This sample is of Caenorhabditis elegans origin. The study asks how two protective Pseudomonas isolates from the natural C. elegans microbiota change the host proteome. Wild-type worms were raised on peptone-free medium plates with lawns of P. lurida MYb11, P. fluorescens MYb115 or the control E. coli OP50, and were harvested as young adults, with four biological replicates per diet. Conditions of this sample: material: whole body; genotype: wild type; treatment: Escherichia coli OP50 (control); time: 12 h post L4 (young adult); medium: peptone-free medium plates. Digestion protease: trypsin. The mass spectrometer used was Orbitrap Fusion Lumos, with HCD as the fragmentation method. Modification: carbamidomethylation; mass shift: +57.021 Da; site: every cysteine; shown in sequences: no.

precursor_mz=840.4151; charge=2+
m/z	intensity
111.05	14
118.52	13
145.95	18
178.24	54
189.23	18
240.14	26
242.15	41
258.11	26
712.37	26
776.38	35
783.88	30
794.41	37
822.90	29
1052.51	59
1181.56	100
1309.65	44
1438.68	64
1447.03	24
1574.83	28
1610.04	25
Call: IQEKEEEFENTRK, 50%; or LQEKEEEFENTRK, 50%
I/L variants: identical fragment masses.
Measured neutral mass: 1678.816 Da
Peak labels (first sequence): 1052.51 (y8), 1181.56 (y9), 1309.65 (y10), 783.88 (y12²⁺), 242.15 (b2), 258.11 (int. QE)